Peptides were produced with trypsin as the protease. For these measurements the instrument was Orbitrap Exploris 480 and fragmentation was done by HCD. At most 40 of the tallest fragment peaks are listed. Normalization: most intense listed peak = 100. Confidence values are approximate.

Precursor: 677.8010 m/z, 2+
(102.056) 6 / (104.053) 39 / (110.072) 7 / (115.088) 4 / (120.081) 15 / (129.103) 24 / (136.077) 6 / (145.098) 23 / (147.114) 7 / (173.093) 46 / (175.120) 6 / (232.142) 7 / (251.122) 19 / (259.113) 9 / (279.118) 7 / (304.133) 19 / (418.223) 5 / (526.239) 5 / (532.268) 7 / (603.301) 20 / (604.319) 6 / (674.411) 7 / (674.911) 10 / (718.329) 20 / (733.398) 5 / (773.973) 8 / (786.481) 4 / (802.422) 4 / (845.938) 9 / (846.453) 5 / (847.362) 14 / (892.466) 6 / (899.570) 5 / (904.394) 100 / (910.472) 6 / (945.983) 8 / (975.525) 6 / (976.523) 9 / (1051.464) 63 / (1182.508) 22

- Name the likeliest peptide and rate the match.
  * TAMFGEDANWGR | 99%

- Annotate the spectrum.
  {"y1 +R": 175.120, "y2 +G": 232.142, "y3 +W": 418.223, "y4 +N": 532.268, "y5 +A": 603.301, "y6 +D": 718.329, "y7 +E": 847.362, "y8 +G": 904.394, "y9 +F": 1051.464, "y9^2": 526.239, "y10 +M": 1182.508, "b2 +TA": 173.093, "b3 +M": 304.133, "a2": 145.098, "internal MF-CO": 251.122, "internal MF": 279.118, "imm. E": 102.056, "imm. M": 104.053, "imm. F": 120.081}

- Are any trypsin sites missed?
  Zero missed sites.

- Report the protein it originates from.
  Arginine biosynthesis bifunctional protein ArgJ (argJ, A0A8S0XAR5), residues 377 to 388.

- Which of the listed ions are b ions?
  b2 and b3.

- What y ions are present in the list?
  y1, y2, y3, y4, y5, y6, y7, y8, y9 and y10.